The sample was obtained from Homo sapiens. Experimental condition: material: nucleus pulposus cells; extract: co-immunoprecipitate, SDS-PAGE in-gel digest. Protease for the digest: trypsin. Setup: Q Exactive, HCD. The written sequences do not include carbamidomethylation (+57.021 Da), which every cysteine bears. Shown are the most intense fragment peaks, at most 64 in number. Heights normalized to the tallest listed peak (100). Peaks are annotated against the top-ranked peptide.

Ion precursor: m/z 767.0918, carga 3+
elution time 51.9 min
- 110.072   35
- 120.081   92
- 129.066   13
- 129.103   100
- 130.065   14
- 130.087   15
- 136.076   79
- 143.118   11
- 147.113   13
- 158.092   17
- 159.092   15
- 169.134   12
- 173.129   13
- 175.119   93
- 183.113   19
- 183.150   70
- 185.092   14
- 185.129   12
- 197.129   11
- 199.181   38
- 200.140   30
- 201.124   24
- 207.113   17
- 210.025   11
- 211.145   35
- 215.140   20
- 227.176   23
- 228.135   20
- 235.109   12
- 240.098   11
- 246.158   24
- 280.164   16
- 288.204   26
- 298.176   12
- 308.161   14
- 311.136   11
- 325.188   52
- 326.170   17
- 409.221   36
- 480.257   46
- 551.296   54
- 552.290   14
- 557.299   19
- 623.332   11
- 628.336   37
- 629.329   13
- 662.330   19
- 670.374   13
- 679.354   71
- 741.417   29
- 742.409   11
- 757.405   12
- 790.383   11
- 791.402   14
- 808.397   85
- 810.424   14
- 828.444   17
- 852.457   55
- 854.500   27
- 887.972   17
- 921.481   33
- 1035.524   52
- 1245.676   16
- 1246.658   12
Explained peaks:
| m/z | ion |
|---|---|
| 175.119 | y(1) |
| 246.158 | y(2) |
| 409.221 | y(3) |
| 480.257 | y(4) |
| 551.296 | y(5) |
| 679.354 | y(6) |
| 808.397 | y(7) |
| 921.481 | y(8) |
| 1035.524 | y(9) |
| 623.332 | y(11) 2+ |
| 227.176 | b(2) |
| 741.417 | b(7) |
| 854.500 | b(8) |
| 158.092 | y(1)-NH3 |
| 662.330 | y(6)-NH3 |
| 790.383 | y(7)-H2O |
| 298.176 | b(6)-NH3 2+ |
| 199.181 | a(2) |
| 173.129 | int. LS-CO |
| 183.113 | int. LS-H2O |
| 183.150 | int. PL-CO |
| 185.092 | int. SP |
| 185.129 | int. IA |
| 200.140 | int. AK |
| 201.124 | int. LS |
| 207.113 | int. AY-CO |
| 211.145 | int. PL |
| 228.135 | int. LN |
| 235.109 | int. AY |
| 325.188 | int. PLN |
| 136.076 | imm(Y) |
Rank 1: IIAKGEELLSPLNLEQAAYAR
Confidence: secure
Could also be: none
Modified residues: none
Share of listed intensity explained: 60%
Source protein: Unconventional myosin-Ic (MYO1C, O00159)
Taxon: Homo sapiens
Measured neutral mass: 2298.254 Da
Order not shown by the fragments: A3-E7, L9-S10, P11-L12